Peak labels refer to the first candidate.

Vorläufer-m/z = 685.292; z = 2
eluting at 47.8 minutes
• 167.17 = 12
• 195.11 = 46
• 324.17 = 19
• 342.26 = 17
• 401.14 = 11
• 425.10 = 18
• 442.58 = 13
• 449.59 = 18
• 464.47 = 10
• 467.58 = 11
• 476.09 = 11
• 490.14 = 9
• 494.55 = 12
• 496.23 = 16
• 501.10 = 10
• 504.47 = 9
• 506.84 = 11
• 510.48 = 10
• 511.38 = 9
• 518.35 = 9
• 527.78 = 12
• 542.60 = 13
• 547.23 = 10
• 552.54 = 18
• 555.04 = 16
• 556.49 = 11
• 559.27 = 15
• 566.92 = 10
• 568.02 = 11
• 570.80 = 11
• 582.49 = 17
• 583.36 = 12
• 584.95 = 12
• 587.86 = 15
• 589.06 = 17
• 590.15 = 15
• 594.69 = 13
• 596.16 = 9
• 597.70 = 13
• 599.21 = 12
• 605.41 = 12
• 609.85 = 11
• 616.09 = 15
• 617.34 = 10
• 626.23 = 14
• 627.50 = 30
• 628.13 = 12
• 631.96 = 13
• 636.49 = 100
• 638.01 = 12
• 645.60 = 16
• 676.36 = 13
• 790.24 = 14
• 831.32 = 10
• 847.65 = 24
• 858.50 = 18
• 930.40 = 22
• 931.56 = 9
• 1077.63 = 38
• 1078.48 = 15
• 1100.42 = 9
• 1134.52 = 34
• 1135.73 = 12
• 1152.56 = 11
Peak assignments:
y4: 490.14
y7: 790.24
b2: 195.11
b3: 342.26
y9-H3PO4: 930.40
y10-H3PO4: 1077.63
y11-H3PO4: 1134.52
b3-H2O: 324.17
b4-H3PO4: 425.10
b6-H3PO4: 596.16
a2: 167.17
parent-H3PO4^2: 636.49
y9-H3PO4 isotope: 931.56
y10-H3PO4 isotope: 1078.48
Suggested sequence: HGFT[+79.9663]GNSVNNSR
Confidence: probable, 95%
Lower-ranked matches: none in contention
Modifications: phosphorylation on T4
Elemental formula: C52H81N20O22P
Intensity explained: 36%
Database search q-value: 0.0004
Protein match: Actin-regulating kinase PRK1 (PRK1, P40494)
Position in protein: 550-561
Species: Saccharomyces cerevisiae

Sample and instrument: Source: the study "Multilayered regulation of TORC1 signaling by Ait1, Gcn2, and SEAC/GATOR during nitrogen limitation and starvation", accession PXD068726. Sample from Saccharomyces cerevisiae. Protein cleavage by trypsin. Recorded on Orbitrap Fusion Lumos. Expect fragment mass errors of up to 0.5 m/z.